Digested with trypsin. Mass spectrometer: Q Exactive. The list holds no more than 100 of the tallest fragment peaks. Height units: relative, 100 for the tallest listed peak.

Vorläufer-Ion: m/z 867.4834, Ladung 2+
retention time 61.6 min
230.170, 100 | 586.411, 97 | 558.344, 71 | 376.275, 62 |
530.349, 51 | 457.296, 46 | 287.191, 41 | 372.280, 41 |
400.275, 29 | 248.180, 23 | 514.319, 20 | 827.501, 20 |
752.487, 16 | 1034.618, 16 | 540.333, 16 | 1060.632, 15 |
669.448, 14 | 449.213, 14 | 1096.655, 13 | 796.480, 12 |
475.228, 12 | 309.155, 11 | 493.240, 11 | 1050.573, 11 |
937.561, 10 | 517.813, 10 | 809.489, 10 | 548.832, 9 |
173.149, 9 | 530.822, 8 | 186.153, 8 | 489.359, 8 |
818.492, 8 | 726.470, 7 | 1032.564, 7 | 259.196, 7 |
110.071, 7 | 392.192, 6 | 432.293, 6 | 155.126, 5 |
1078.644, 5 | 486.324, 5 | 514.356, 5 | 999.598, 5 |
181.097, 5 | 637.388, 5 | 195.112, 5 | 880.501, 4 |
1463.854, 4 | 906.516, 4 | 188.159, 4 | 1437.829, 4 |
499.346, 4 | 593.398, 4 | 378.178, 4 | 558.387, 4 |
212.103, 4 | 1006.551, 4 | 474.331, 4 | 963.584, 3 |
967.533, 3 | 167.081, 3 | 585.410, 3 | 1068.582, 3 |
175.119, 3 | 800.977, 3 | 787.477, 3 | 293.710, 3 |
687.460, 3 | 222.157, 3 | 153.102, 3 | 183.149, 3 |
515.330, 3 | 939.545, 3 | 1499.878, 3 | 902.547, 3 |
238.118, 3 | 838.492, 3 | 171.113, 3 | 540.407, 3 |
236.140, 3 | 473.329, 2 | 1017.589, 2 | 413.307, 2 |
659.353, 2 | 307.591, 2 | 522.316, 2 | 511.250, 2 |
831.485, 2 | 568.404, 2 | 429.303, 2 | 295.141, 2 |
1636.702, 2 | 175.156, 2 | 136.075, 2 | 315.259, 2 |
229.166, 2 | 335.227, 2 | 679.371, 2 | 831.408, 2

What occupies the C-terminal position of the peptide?
That is lysine (K).

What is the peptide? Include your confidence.
[+229.1629]-GIGT[+79.9663]PPNTTPIK[+229.1629] [95%]

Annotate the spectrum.
tag ion 230.170
y3 586.411
y1 376.275
b3 457.296
b1 287.191
a2 372.280
b2 400.275
b4-H3PO4 540.333
y4-H2O 669.448
y8 1096.655
PPN internal 309.155
b9-H3PO4 1050.573
y8++ 548.832
y2 489.359
parent-H3PO4++ 818.492
a1 259.196
y8-H2O 1078.644
y7 999.598
b5-H3PO4 637.388
y4 687.460
y6 902.547
PPNTT internal 511.250
y3-H2O 568.404
a3 429.303

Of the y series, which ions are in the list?
y1, y2, y3, y4, y6, y7 and y8.

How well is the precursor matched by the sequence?
Calc. m/z 867.4838, error -0.5 ppm.

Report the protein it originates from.
Histone-lysine N-methyltransferase NSD2 (NSD2, O96028), residues 107 to 118.

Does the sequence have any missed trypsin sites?
Missed cleavages: none.